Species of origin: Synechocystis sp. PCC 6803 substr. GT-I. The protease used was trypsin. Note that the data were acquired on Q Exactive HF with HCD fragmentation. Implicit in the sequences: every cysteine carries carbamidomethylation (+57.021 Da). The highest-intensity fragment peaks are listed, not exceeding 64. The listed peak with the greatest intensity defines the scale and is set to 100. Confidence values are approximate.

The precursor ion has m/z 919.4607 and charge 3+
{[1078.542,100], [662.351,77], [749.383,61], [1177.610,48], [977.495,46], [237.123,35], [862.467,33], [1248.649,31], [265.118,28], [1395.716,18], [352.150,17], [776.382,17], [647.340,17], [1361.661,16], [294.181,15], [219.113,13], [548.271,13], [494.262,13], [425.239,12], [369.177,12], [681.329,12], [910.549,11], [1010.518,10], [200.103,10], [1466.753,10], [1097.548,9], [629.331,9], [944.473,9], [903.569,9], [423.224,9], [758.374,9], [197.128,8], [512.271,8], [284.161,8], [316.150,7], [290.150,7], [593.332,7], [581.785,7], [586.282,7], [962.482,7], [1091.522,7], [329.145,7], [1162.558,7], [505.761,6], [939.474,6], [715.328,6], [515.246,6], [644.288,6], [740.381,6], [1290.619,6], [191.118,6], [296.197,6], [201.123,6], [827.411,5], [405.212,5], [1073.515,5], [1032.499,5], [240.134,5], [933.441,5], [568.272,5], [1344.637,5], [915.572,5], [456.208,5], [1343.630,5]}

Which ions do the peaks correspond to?
y2 = 294.18, y3 = 423.22, y4 = 494.26, y6 = 662.35, y7 = 749.38, y8 = 862.47, y9 = 977.50, y10 = 1078.54, y11 = 1177.61, y12 = 1248.65, y13 = 1395.72, y14 = 1466.75, b2 = 265.12, b3 = 352.15, b5 = 548.27, b6 = 647.34, b7 = 776.38, b9 = 962.48, b10 = 1091.52, b11 = 1162.56, b12 = 1290.62, b13 = 1361.66, y3-H2O = 405.21, b6-H2O = 629.33, b7-H2O = 758.37, b9-H2O = 944.47, b10-H2O = 1073.52, b13-NH3 = 1344.64, a2 = 237.12, int(AF-CO) = 191.12, int(PV) = 197.13, int(AQ) = 200.10, int(VT) = 201.12, int(AF) = 219.11, int(PAA) = 240.13, int(SPV) = 284.16, int(AFA) = 290.15, int(PVV) = 296.20, int(VES) = 316.15, int(EAQ) = 329.15, int(PAAE) = 369.18, int(PVVE) = 425.24, int(PVVES) = 512.27

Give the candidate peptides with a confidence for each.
{"TYSPVVESVEAQAFAVTDLSPAAEFK": "confident, 99%"}

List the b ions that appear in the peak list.
b2, b3, b5, b6, b7, b9, b10, b11, b12 and b13.

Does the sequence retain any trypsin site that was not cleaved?
It has none.